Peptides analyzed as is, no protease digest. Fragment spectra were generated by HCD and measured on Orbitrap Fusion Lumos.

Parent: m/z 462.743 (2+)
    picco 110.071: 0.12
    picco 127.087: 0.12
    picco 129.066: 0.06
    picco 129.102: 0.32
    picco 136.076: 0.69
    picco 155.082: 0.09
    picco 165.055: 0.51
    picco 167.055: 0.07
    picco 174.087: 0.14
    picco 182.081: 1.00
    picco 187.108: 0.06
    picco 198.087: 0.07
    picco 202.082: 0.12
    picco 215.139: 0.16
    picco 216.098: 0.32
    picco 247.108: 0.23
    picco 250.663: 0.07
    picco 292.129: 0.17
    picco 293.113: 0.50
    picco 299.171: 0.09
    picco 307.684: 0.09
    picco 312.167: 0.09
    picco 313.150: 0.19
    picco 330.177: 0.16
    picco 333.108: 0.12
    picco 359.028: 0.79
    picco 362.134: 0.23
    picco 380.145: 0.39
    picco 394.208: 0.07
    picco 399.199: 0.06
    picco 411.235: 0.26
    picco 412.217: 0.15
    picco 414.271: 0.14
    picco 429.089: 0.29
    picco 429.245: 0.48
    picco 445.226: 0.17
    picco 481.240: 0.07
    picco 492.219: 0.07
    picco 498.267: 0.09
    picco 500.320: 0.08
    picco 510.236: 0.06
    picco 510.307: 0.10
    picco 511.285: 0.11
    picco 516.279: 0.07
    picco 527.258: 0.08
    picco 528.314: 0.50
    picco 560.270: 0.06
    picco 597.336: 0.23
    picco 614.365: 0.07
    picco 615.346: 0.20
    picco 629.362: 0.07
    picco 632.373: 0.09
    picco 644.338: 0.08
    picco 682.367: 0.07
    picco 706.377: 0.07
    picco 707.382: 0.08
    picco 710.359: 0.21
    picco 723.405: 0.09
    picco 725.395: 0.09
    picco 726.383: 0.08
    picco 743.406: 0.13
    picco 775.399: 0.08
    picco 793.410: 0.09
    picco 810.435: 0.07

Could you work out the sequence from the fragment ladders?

The precursor sits at m/z 462.743 with charge 2+, so the neutral mass is 923.471 Da.

y series, read from the C-terminus, beginning at water plus a proton (19.018):
y1 182.081: +163.063 = Y
y? 723.405: +541.324 = residues left unassigned
y? 810.435: +87.030 = S
Step from the final y ion to the whole peptide (MH+): 114.04 = N

In the b series, reading runs from the N-terminus and begins at a proton (1.007):
b2 202.082: +201.075 = perhaps N + S (order unknown)
b3 330.177: +128.095 = K
b4 429.245: +99.068 = V
b5 528.314: +99.069 = V
b6 615.346: +87.032 = S
b7 743.406: +128.060 = Q
The last b ion falls 163.06 short of MH+ minus water, which corresponds to Y

The peptide assignment is NSKVVSQY, for which the calculated mass is 923.471 Da.

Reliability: 0.99
Fragment annotation: Imm-Y = 136.076, a2 = 174.087, y1 = 182.081, internal VS = 187.108, internal SQ-H2O = 198.087, b2 = 202.082, internal SQ = 216.098, y2-H2O = 292.129, y2-NH3 = 293.113, b6-H2O^2 = 299.171, b3-H2O = 312.167, b3-NH3 = 313.150, b3 = 330.177, y3-NH3 = 380.145, b4-H2O = 411.235, b4-NH3 = 412.217, internal SKVV = 414.271, b4 = 429.245, a5 = 500.320, b5-H2O = 510.307, b5-NH3 = 511.285, b5 = 528.314, b6-H2O = 597.336, b6 = 615.346, y6-NH3 = 706.377, y6 = 723.405, b7-H2O = 725.395, b7-NH3 = 726.383, b7 = 743.406, y7-NH3 = 793.410, y7 = 810.435